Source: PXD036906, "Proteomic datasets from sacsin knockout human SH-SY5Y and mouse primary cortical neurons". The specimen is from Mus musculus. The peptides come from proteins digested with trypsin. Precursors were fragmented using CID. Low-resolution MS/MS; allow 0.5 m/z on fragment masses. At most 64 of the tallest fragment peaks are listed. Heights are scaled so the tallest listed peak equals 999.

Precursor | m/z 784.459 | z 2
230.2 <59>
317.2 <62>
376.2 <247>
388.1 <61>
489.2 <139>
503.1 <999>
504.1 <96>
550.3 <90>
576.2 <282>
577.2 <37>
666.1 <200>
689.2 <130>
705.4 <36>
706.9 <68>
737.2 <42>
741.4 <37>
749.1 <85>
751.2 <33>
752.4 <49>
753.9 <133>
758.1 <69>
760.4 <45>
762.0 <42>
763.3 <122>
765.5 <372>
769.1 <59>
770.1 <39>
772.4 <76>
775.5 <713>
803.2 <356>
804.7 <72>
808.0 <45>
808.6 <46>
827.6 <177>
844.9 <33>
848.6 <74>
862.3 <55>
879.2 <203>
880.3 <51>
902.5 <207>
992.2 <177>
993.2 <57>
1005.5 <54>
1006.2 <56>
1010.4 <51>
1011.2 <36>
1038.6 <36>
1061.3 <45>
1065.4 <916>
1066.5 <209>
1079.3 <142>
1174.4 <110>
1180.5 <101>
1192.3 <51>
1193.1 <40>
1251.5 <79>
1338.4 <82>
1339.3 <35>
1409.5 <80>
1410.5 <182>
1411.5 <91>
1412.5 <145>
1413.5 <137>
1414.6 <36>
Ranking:
1. (tmt)-SADYVNLSLK(tmt) (0.99)
Matched intensity: 71%; Bonds covered: 9 of 9; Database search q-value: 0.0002; Observed mass: 1566.903 Da; Order taken from the database: none
Peak labels: {"376.2": "y1", "489.2": "y2", "576.2": "y3", "689.2": "y4", "803.2": "y5", "902.5": "y6", "1065.4": "y7", "1180.5": "y8", "1251.5": "y9", "317.2": "b1", "388.1": "b2", "503.1": "b3", "666.1": "b4", "765.5": "b5", "879.2": "b6", "992.2": "b7", "1079.3": "b8", "1192.3": "b9", "862.3": "b6-NH3", "1061.3": "b8-H2O", "1174.4": "b9-H2O", "737.2": "a5", "775.5": "prec-H2O 2+", "504.1": "b3 M+1", "577.2": "y3 M+1", "880.3": "b6 M+1", "993.2": "b7 M+1", "1066.5": "y7 M+1"}